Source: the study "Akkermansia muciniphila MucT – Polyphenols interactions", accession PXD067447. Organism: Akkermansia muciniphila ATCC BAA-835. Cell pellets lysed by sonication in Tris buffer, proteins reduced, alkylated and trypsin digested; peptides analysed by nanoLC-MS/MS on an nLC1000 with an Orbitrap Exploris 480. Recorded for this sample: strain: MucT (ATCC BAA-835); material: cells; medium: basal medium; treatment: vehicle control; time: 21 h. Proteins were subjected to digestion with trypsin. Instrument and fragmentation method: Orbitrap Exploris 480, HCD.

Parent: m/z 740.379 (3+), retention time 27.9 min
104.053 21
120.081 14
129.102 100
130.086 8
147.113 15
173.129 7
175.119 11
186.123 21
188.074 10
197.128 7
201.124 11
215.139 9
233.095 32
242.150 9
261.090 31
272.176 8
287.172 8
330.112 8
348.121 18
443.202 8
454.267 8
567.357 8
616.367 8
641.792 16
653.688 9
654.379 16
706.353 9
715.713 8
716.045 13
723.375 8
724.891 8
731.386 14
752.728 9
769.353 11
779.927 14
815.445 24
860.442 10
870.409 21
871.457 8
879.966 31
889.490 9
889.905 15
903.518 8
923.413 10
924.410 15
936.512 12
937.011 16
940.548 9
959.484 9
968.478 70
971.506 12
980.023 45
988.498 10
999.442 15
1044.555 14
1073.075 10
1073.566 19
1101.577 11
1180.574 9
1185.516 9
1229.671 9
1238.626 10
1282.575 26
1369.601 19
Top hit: MESLEASNKKLQEDIDQIK 99%
Modified residues: none; Molecular formula: C93H159N25O35S; Monoisotopic mass: 2218.1151 Da; Bonds covered: 13 of 18; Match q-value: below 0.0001; Protein: Uncharacterized protein (Amuc_1230, B2URH0); Precursor neutral mass: 2218.115 Da
Peak labels: {"129.102": "y1-H2O+", "980.023": "y17++", "233.095": "a2+", "261.090": "b2+", "879.966": "y15++", "815.445": "y14++", "104.053": "immonium M", "348.121": "b3+", "937.011": "y16++ 13C", "147.113": "y1+", "731.386": "y6+", "1044.555": "y18++", "779.927": "y13++", "936.512": "y16++", "971.506": "y17-NH3++", "1101.577": "y9+", "860.442": "y7+", "988.498": "y8+", "1229.671": "y10+", "653.688": "y17+++", "443.202": "b4-H2O+", "871.457": "y15-NH3++", "330.112": "b3-H2O+", "616.367": "y5+", "130.086": "y1-NH3+"}
Likely also present: TGKPVEKLSPWETGYWSEK, charge 3, m/z 741.38; its peaks: b3+ 287.172, y6+ 769.353, b9+ 940.548, y8+ 999.442, y9+ 1185.516, y10+ 1282.575, y11+ 1369.601